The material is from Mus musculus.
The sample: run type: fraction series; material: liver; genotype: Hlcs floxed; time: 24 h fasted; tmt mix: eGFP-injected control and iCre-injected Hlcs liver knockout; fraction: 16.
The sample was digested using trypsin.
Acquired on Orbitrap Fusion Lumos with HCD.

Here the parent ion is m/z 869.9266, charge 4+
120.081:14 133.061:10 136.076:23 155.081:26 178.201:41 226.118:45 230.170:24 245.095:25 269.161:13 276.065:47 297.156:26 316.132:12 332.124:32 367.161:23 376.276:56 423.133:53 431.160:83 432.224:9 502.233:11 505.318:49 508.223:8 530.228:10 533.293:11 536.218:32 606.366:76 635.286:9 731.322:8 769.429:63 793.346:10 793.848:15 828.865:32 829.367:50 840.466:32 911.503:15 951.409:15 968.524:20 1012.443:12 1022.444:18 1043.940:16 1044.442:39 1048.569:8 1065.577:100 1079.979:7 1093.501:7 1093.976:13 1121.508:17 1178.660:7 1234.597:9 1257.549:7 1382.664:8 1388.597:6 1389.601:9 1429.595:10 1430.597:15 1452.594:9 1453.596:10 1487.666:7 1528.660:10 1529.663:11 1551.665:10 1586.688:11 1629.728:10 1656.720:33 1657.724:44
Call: DC[Carbamidomethyl]FIVYQGHHGDVGAPM[Oxidation]ADVILPGAAYTEK[TMT6plex] (confidence 95%)
Mods: carbamidomethylation on C2, oxidation on M17 and a TMT 6/10/11-plex tag on K30
Chemical formula: C152[13C]4H235N38[15N]O47S2
Monoisotopic mass: 3475.6744 Da
Explained intensity: 78%
Backbone bonds with an ion: 19 of 29
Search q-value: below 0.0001
From protein: NADH-ubiquinone oxidoreductase 75 kDa subunit, mitochondrial (Ndufs1, Q91VD9)
Location: 563-592
Species: Mus musculus
Peak labels:
120.081 14 immonium F
133.061 10 ?
136.076 23 immonium Y
155.081 26 int(PG)
178.201 41 ?
226.118 45 int(GAP)
230.170 24 intact tag
245.095 25 int(PM[Oxidation])
269.161 13 ?
276.065 47 b2
297.156 26 int(PGAA)
316.132 12 int(APM[Oxidation])
332.124 32 ?
367.161 23 ?
376.276 56 y1
423.133 53 b3
431.160 83 int(PM[Oxidation]AD)
432.224 9 ?
502.233 11 ?
505.318 49 y2
508.223 8 a4
530.228 10 int(PM[Oxidation]ADV)
533.293 11 y8^2+
536.218 32 b4
606.366 76 y3
635.286 9 b5
731.322 8 ?
769.429 63 y4
793.346 10 b14^2+
793.848 15 b14^2+ isotope
828.865 32 b15^2+
829.367 50 b15^2+ isotope
840.466 32 y5
911.503 15 y6
951.409 15 ?
968.524 20 y7
1012.443 12 ?
1022.444 18 ?
1043.940 16 b19^2+
1044.442 39 b19^2+ isotope
1048.569 8 ?
1065.577 100 y8
1079.979 7 ?
1093.501 7 ?
1093.976 13 ?
1121.508 17 ?
1178.660 7 y9
1234.597 9 ?
1257.549 7 b10
1382.664 8 ?
1388.597 6 ?
1389.601 9 ?
1429.595 10 b12
1430.597 15 b12 isotope
1452.594 9 ?
1453.596 10 ?
1487.666 7 ?
1528.660 10 b13
1529.663 11 b13 isotope
1551.665 10 ?
1586.688 11 ?
1629.728 10 ?
1656.720 33 b15
1657.724 44 b15 isotope